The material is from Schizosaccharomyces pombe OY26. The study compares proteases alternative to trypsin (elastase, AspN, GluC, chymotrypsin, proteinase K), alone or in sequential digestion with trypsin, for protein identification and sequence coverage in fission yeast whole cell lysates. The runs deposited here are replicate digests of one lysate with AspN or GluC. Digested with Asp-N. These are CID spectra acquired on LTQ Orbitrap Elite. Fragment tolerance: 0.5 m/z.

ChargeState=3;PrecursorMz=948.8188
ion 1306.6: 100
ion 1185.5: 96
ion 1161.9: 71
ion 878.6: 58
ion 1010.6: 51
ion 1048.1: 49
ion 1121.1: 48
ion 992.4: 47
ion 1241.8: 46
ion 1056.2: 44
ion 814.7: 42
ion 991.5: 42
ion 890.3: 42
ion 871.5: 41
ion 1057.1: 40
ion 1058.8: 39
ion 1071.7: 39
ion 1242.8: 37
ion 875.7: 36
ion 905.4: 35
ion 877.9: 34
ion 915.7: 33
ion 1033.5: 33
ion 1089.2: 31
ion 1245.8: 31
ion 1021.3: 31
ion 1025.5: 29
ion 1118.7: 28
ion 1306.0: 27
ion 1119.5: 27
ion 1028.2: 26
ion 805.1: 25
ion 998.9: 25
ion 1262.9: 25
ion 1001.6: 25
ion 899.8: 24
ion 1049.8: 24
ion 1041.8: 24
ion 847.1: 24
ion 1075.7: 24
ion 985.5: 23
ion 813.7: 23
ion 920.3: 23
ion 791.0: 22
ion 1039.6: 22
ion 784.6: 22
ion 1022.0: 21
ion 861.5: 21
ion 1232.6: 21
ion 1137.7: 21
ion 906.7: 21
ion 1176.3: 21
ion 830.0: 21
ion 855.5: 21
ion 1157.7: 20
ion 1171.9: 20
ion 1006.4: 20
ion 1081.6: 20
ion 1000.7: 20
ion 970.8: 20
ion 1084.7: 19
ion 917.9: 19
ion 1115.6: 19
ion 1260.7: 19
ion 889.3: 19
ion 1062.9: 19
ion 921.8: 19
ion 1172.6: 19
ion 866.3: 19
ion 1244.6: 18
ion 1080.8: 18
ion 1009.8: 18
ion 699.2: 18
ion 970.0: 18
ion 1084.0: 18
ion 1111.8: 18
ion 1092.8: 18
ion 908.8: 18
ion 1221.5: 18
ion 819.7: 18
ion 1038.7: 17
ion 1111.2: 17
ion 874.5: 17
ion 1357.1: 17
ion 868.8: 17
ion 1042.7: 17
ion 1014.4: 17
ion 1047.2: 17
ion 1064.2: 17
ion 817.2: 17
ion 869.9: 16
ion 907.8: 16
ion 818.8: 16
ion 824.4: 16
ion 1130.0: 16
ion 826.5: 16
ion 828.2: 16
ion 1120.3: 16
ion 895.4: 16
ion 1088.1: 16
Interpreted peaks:
878.6	b15++
991.5	b17++
1056.2	b18++
1185.5	b20++
1241.8	b21++
1306.6	b22++
871.5	b22+++
Rank 1: DIQKTEAEQLSRKVELLEEELETN [99%]
Theoretical neutral mass: 2843.4400 Da
Mass error: -1.9 ppm
Intensity explained: 16%
Cleavages seen: 6 of 23
Measured neutral mass: 2843.435 Da